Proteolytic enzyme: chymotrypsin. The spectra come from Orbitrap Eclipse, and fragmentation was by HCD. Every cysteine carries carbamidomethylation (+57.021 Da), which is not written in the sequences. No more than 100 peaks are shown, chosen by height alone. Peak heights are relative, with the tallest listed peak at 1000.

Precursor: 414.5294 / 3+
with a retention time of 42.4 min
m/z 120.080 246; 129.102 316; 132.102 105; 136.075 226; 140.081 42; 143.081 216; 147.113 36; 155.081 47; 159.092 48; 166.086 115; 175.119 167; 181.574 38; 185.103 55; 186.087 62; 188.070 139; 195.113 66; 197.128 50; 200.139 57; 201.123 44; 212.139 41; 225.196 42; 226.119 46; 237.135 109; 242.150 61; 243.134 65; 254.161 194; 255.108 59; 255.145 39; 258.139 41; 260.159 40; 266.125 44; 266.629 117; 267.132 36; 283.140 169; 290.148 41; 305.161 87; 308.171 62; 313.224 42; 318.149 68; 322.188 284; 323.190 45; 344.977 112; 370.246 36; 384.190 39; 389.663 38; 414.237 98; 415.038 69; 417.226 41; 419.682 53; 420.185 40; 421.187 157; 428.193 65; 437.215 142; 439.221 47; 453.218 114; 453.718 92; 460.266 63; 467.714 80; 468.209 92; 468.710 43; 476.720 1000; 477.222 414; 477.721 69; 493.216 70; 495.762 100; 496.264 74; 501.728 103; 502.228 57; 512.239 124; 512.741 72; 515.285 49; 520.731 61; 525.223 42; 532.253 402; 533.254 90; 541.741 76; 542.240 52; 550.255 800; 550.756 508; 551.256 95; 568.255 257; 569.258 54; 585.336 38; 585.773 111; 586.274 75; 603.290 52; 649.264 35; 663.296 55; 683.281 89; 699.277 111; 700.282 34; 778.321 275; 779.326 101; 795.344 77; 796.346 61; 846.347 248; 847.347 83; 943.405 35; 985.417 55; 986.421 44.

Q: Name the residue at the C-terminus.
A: Phenylalanine (F)

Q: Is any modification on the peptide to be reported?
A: Negative.

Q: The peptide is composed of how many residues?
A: The peptide is 10 residues long.

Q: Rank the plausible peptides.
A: AAPRYDMDRF [0.99]

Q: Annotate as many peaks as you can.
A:
120.080 immonium F
136.075 immonium Y
143.081 b2
166.086 y1
212.139 a3
305.161 y2-NH3
322.188 y2
323.190 y2 iso1
417.226 internal PRY
437.215 y3
493.216 y7-NH3 2+
501.728 y7 2+
502.228 y7 2+ iso1
532.253 internal PRYD
533.254 internal PRYD iso1
541.741 y8-NH3 2+
542.240 y8-NH3 2+ iso1
550.255 y8 2+
550.756 y8 2+ iso1
551.256 y8 2+ iso2
568.255 y4
569.258 y4 iso1
585.773 y9 2+
586.274 y9 2+ iso1
663.296 internal PRYDM
683.281 y5
778.321 internal PRYDMD
779.326 internal PRYDMD iso1
846.347 y6
847.347 y6 iso1
985.417 y7-NH3
986.421 y7-NH3 iso1

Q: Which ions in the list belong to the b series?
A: b2.